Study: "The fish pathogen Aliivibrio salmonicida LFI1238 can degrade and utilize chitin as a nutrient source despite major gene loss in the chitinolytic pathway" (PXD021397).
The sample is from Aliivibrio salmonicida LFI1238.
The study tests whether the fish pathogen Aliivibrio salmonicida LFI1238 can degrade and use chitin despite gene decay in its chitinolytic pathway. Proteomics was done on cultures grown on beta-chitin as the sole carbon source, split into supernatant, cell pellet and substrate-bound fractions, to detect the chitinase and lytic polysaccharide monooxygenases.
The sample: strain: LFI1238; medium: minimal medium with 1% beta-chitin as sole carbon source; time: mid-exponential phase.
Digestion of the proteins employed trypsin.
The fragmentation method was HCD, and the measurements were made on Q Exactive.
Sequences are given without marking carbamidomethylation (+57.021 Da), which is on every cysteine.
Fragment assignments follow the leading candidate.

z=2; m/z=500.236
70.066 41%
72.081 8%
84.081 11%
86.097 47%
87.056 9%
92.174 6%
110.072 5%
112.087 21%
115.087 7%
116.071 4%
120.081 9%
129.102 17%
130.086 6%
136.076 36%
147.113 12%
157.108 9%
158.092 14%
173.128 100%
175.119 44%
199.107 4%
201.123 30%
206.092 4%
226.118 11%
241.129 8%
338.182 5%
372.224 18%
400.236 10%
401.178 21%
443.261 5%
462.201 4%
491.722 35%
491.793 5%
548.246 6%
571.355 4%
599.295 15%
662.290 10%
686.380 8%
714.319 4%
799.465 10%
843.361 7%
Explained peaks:
- 175.119: y1
- 136.076: imm(Y)
- 491.722: precursor-NH3^2
- 112.087: imm(R-NH3)
- 401.178: b3
- 599.295: y4
- 158.092: y1-NH3
- 662.290: b5
- 120.081: imm(F)
- 157.108: y1-H2O
- 87.056: imm(N)
- 843.361: y6
- 548.246: b4
- 338.182: y2
- 714.319: y5
First choice: REDFNYR (confident)
Modified residues: none; Molecular formula: C43H62N14O14; Theoretical neutral mass: 998.4570 Da; Matched intensity: 39%; Bond coverage: 6 of 6; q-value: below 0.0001; Measured neutral mass: 998.457 Da; Stretches of unproven order: none
Looks chimeric with: SIIDKAPQK (2+), giving y1 147.113, b2 201.123, y3 372.224, y4 443.261, y5 571.355, y6 686.380, y7 799.465